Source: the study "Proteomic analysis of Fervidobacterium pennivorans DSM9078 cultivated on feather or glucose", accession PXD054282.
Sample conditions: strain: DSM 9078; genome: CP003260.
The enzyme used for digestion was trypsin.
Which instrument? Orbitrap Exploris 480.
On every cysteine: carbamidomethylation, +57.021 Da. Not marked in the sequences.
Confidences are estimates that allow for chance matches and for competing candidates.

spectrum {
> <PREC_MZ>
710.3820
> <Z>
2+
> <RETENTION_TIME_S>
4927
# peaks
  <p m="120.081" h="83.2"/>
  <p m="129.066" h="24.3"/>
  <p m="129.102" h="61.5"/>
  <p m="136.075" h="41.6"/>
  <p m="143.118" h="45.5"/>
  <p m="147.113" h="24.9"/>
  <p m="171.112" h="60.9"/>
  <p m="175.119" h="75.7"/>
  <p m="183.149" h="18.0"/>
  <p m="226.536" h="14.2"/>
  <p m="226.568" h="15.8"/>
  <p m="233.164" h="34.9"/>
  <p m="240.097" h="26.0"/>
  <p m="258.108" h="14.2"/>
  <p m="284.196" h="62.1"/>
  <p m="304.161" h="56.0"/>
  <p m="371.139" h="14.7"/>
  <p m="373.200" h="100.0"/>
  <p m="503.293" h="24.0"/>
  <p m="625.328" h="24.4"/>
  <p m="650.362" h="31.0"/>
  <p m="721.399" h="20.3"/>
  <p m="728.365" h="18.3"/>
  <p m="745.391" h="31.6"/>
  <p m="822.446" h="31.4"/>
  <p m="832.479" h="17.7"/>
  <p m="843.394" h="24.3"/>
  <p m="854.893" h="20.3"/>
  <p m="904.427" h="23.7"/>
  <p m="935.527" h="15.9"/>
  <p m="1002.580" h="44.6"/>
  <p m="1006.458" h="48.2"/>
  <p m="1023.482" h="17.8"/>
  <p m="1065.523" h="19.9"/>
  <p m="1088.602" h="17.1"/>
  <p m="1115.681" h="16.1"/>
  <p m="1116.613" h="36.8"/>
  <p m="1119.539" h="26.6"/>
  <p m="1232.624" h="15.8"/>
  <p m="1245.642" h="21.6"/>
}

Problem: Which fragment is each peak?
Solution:
175.12	y1 +R
304.16	y2 +E
745.39	y6
373.20	y6^2+
1023.48	y8 +YD
625.33	y10^2+ +LL
171.11	b2 +AV
284.20	b3 +L
1245.64	b11
728.37	y6-NH3
843.39	y7-NH3
1006.46	y8-NH3
1119.54	y9-NH3
1232.62	y10-NH3
143.12	a2
136.08	immonium Y

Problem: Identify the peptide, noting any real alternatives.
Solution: AVLLYDVGREER, probability 0.99

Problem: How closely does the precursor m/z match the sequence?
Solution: The error is -1.6 ppm, given a calculated m/z of 710.3832.